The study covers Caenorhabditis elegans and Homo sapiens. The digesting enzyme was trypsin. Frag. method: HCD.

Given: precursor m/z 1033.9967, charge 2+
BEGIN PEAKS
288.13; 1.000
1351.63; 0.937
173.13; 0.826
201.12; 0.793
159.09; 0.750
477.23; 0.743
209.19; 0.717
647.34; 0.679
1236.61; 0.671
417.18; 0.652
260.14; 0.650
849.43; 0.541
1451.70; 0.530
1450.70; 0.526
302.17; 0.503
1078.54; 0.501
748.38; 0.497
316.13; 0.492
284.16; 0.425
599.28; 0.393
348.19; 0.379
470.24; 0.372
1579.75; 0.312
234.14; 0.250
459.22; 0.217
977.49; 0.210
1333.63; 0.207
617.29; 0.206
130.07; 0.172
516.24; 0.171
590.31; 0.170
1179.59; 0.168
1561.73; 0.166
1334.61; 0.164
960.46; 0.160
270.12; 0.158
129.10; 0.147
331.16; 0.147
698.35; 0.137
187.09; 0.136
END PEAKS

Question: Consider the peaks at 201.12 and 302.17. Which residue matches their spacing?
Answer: A residue mass of 101.05, that of threonine (T), matches the observed gap of 101.05.

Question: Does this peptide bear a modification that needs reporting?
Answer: None to report.

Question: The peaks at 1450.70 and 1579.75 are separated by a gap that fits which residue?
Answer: Gap: 129.05 | Match: glutamate (E) | Residue mass: 129.04

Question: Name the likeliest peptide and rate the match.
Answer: TVTWEVDGTTQTTGIENSK
Reliability: 0.99

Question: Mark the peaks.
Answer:
  234.14 y_2
  348.19 y_3
  477.23 y_4
  590.31 y_5
  647.34 y_6
  748.38 y_7
  849.43 y_8
  977.49 y_9
  1078.54 y_10
  1179.59 y_11
  1236.61 y_12
  1351.63 y_13
  1450.70 y_14
  1579.75 y_15
  201.12 b_2
  302.17 b_3
  617.29 b_5
  129.10 y_1-H2O
  331.16 y_3-NH3
  459.22 y_4-H2O
  960.46 y_9-NH3
  1333.63 y_13-H2O
  1334.61 y_13-NH3
  1561.73 y_15-H2O
  284.16 b_3-H2O
  470.24 b_4-H2O
  599.28 b_5-H2O
  698.35 b_6-H2O
  173.13 a_2
  260.14 internal TW-CO
  270.12 internal TW-H2O
  288.13 internal TW
  316.13 internal WE
  417.18 internal TWE
  516.24 internal VTWE
  159.09 imm W
  1451.70 y_14 isotope

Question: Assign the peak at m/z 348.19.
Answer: The peak at m/z 348.19 is the ion y_3, which here means the last 3 residues (NSK), charge 1+.

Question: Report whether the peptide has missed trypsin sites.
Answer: Missed sites: 0.